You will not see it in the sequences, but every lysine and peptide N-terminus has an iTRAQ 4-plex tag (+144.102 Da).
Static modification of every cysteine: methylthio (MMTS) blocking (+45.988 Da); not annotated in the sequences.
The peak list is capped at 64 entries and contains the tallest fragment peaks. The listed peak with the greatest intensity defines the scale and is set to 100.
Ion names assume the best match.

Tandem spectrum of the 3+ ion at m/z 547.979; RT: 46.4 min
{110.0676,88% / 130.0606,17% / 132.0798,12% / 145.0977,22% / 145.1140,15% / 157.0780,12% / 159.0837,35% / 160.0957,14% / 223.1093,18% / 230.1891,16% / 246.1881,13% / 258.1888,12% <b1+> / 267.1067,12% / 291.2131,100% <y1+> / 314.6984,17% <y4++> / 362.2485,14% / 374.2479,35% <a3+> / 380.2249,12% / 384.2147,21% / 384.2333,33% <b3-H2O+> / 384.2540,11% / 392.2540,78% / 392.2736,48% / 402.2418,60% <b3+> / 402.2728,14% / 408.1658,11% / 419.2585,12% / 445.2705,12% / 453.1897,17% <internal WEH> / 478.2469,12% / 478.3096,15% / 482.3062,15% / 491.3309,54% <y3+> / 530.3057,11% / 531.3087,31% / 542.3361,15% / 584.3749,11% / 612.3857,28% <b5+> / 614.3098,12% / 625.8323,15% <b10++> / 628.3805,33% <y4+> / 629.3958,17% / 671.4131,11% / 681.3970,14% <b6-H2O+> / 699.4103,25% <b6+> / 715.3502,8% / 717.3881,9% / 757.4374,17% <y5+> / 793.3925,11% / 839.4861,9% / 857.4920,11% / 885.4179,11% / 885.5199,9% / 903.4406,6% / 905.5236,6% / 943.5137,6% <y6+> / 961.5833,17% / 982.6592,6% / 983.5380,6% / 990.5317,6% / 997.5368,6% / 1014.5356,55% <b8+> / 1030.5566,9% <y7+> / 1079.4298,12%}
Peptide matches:
1) LGSPLSWEHVTK [very strong, 99%]
Formula: C70[13C]6H120N18[15N]2O20
Theoretical neutral mass: 1640.9130 Da
Backbone bonds with an ion: 9 of 11
Precursor neutral mass: 1640.915 Da

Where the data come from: The biological material was derived from Arabidopsis thaliana. Root membrane proteins were digested with trypsin, labelled with iTRAQ 4-plex and fractionated by SCX. LC-MS/MS ran on a Waters Q-TOF Premier (replicate 1) or an AB SCIEX TripleTOF 5600 (replicates 2 and 3). Experimental condition: material: root; fraction: SCX fraction 48. Proteins were cut into peptides with trypsin. Instrument: TripleTOF 5600.